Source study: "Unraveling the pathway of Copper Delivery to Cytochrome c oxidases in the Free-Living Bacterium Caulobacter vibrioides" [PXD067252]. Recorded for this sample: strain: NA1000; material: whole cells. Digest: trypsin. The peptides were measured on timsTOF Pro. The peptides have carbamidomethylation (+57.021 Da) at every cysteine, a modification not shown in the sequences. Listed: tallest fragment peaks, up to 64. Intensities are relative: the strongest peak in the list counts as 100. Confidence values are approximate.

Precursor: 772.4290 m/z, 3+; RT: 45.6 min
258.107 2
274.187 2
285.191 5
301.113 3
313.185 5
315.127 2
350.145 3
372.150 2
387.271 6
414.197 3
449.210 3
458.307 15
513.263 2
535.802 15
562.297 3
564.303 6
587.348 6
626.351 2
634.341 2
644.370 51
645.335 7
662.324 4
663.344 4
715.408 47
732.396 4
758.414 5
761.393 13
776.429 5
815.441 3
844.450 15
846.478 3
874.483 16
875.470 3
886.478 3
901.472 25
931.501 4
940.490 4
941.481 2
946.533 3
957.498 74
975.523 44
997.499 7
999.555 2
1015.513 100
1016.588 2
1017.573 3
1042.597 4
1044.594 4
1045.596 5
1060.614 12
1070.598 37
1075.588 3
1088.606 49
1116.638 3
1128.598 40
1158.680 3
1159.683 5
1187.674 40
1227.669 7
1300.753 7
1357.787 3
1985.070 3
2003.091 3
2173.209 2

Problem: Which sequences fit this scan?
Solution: AAGLPDHVLTIVIGGGEAGEALVR
Confidence: 0.99

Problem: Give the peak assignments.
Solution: 258.107 (internal GEA) | 274.187 (y(2)+) | 285.191 (a(4)+) | 301.113 (internal GGGE) | 313.185 (b(4)+) | 315.127 (internal GGEA) | 350.145 (internal PDH) | 387.271 (y(3)+) | 449.210 (internal PDHV) | 458.307 (y(4)+) | 535.802 (b(11)-H2O++) | 562.297 (internal PDHVL) | 587.348 (y(5)+) | 644.370 (y(6)+) | 662.324 (b(7)+) | 663.344 (internal PDHVLT) | 715.408 (y(7)+) | 761.393 (b(8)+) | 844.450 (y(8)+) | 846.478 (a(9)+) | 874.483 (b(9)+) | 901.472 (y(9)+) | 940.490 (y(10)-H2O+) | 975.523 (b(10)+) | 997.499 (y(11)-H2O+) | 1015.513 (y(11)+) | 1060.614 (a(11)+) | 1070.598 (b(11)-H2O+) | 1088.606 (b(11)+) | 1128.598 (y(12)+) | 1159.683 (a(12)+) | 1187.674 (b(12)+) | 1227.669 (y(13)+) | 1300.753 (b(13)+) | 1357.787 (b(14)+) | 1985.070 (y(20)-H2O+) | 2003.091 (y(20)+) | 2173.209 (y(22)+)

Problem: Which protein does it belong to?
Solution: N-succinylglutamate 5-semialdehyde dehydrogenase 1 (astD1, Q9AAL5), residues 175 to 198.

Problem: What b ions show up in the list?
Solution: b4, b7, b8, b9, b10, b11, b12, b13 and b14.

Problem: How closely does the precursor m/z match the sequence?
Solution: A theoretical m/z of 772.4288 puts the error at +0.3 ppm.

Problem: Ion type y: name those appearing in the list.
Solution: y2, y3, y4, y5, y6, y7, y8, y9, y11, y12, y13, y20 and y22.